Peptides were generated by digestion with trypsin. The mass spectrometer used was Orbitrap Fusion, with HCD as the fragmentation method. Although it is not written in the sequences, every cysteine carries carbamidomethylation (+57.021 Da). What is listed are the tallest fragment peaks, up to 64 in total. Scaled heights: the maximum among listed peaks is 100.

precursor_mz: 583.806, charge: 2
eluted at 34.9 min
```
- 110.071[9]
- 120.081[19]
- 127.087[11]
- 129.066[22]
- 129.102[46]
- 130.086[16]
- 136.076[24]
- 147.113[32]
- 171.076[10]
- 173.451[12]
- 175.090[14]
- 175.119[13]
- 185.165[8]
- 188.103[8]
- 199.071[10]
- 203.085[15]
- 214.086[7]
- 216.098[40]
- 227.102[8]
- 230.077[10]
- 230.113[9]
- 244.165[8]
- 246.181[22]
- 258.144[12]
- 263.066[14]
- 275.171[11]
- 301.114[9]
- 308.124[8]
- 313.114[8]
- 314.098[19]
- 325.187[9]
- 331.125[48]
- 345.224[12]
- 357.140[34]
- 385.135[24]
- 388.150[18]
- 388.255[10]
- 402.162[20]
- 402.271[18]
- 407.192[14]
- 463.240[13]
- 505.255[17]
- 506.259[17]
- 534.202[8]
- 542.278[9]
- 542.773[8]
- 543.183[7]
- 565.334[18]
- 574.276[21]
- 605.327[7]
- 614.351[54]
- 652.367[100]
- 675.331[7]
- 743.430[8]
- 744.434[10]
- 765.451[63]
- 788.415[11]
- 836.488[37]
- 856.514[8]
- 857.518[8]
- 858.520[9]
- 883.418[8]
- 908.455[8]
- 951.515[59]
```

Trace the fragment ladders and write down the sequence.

The 2+ precursor ion, m/z 583.806, has neutral mass 1165.597 Da.

y ions read from the C-terminal end; the starting point is water plus a proton (19.018):
y1 147.113: +128.095 = K
y2 246.181: +99.068 = V
y ion 402.271: +156.090 = a mass that would fit R, or G + V
y ion 565.334: +163.063 = Y
y ion 652.367: +87.033 = S
y ion 765.451: +113.084 = L/I
y ion 836.488: +71.037 = A
y ion 951.515: +115.027 = D
Last y -> MH+ (whole peptide): 215.09 = a mass that would fit N + T, or Q + S

Take a proton (1.007) as the start and read the b series from the N-terminus:
b2 216.098: +215.091 = a mass that would fit N + T, or Q + S
b3 331.125: +115.027 = D
b4 402.162: +71.037 = A

The steps fix <gap 215.091>DALSY<gap 156.090>VK, where a mass stands for residues that they leave open. Mass does not tell L from I, so L stands for either.

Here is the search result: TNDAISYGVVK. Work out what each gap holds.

TN accounts for the 215.091 gap (calc. 215.091).
GV accounts for the 156.090 gap (calc. 156.090).
Total: 1165.598 Da calculated, 1165.597 Da from the precursor.

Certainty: almost certain, 99%
Peaks accounted for:
| m/z | ion |
|---|---|
| 652.367 | y6 |
| 765.451 | y7 |
| 951.515 | y9 |
| 331.125 | b3 |
| 129.102 | y1-18 |
| 216.098 | b2 |
| 836.488 | y8 |
| 147.113 | y1 |
| 136.076 | Y immonium |
| 385.135 | b4-17 |
| 246.181 | y2 |
| 402.162 | b4 |
| 314.098 | b3-17 |
| 402.271 | y4 |
| 565.334 | y5 |
| 130.086 | y1-17 |
| 407.192 | int. SYGV |
| 230.077 | int. ND |
| 199.071 | b2-17 |
| 301.114 | int. NDA |
| 308.124 | int. SYG |
| 313.114 | b3-18 |
| 188.103 | a2 |